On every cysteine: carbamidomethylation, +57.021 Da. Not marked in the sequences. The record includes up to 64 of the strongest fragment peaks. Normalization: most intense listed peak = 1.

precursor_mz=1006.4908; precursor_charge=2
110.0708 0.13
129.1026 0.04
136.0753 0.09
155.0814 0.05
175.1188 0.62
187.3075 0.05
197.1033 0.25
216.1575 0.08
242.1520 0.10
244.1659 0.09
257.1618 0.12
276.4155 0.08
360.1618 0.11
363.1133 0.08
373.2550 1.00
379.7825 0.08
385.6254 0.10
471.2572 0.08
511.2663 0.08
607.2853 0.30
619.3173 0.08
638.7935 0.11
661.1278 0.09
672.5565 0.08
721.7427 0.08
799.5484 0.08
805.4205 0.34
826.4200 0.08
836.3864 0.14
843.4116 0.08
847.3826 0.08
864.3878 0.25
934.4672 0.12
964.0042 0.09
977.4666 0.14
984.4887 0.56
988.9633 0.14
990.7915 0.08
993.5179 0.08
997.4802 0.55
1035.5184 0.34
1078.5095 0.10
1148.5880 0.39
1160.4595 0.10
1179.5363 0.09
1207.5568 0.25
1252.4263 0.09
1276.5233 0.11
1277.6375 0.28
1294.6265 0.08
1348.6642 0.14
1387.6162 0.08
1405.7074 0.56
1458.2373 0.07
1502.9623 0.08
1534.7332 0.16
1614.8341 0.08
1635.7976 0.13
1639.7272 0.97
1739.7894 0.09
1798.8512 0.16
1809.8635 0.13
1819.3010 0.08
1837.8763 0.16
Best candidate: GRYTEGAELTESVMDVVR (0.99)
Calculated monoisotopic mass: 2010.9681 Da | Explained intensity: 70% | Observed mass: 2010.967 Da
What each peak is: y3 373.2550; b15 1639.7272; y1 175.1188; y13 1405.7074; prec-H2O++ 997.4802; y10 1148.5880; y7 805.4205; y9 1035.5184; b5 607.2853; y11 1277.6375; b11 1207.5568; b8 864.3878; b2-NH3 197.1033; y16 1798.8512; b17 1837.8763; y14 1534.7332; b9 977.4666; a8 836.3864; y12 1348.6642; y15 1635.7976; a17 1809.8635; y2-NH3 257.1618; y8 934.4672; b12-H2O++ 638.7935; b3-NH3 360.1618; b10 1078.5095; immonium Y 136.0753; y4-NH3 471.2572; y5 619.3173

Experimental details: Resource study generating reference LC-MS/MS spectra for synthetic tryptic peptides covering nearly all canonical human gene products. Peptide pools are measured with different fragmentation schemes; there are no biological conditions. Conditions of this sample: run type: standard. MS2 fragmentation method: HCD. Material: synthetic peptides.